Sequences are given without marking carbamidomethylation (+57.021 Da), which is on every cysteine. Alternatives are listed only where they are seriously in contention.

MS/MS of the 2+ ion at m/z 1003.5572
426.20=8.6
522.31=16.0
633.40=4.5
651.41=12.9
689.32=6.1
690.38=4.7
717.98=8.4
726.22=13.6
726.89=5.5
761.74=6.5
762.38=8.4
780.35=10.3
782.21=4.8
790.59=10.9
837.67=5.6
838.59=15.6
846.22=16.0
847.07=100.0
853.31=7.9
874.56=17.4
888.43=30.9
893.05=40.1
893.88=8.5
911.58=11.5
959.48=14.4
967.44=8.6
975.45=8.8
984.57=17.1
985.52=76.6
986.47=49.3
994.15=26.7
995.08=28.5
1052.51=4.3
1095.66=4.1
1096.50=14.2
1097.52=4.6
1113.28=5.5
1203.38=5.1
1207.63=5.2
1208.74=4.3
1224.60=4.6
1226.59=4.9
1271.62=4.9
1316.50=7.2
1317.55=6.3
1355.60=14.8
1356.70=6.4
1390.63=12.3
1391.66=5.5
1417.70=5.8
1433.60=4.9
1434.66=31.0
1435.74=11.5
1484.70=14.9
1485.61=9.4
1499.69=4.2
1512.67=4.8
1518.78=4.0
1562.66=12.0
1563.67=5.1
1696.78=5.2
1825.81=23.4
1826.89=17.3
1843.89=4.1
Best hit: LAEIGAPIQGNR(+6)EELVER(+6) - near certain, 99%
Theoretical neutral mass: 2005.0995 Da; Error: +0.2 ppm; Bond coverage: 9 of 17; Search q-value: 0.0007; Protein match: Splicing factor 3B subunit 2 (SF3B2, Q13435); Protein positions: 36-53; Stretches of unproven order: L1-A2, I4-G5, P7-R12, L15-V16
Marked peaks:
522.31	y4
651.41	y5
780.35	y6
726.22	y12(2+)
761.74	y13(2+)
847.07	y15(2+)
911.58	y16(2+)
1226.59	b12
1355.60	b13
1484.70	b14
1696.78	b16
1825.81	b17
633.40	y5-H2O
1095.66	y9-H2O
1096.50	y9-NH3
1224.60	y10-NH3
1433.60	y12-H2O
1434.66	y12-NH3
1562.66	y14-NH3
790.59	y14(2+) or b15-H2O(2+)
1097.52	y9-NH3+i
1356.70	b13+i
1435.74	y12-NH3+i
1485.61	b14+i
1563.67	y14-NH3+i
1826.89	b17+i

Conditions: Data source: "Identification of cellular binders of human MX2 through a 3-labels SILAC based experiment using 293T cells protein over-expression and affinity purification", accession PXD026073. Organism(s): Homo sapiens. Conditions of this sample: strain: 293T; material: cell lysate; extract: streptavidin affinity purification. Proteins were cut into peptides with trypsin. The instrument was LTQ Orbitrap Velos. Fragment masses are of low resolution, good to about 0.5 m/z.